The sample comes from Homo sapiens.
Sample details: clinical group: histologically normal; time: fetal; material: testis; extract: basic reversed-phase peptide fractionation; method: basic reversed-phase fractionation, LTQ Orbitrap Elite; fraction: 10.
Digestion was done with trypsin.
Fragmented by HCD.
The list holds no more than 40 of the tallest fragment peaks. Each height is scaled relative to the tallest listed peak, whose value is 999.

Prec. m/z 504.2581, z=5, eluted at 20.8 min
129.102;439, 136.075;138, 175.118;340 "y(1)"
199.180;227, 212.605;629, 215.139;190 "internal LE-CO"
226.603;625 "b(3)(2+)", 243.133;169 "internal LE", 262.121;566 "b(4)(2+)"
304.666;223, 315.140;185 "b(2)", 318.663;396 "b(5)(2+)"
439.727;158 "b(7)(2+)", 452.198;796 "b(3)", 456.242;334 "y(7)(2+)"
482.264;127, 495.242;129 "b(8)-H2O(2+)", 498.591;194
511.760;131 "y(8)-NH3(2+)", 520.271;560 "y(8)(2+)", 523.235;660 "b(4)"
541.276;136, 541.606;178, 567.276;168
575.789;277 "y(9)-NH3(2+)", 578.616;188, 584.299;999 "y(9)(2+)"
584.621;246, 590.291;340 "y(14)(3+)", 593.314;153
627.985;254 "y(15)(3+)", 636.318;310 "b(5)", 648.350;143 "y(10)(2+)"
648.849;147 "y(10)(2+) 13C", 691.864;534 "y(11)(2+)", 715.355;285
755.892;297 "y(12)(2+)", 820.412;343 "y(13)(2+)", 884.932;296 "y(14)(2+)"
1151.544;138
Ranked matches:
1. (carb)-RDHALLEEQSKQQSNEHLRR 99%
Matched intensity: 73%
Bond coverage: 13 of 19
Residues whose order the peaks leave open: R1-D2, S14-R19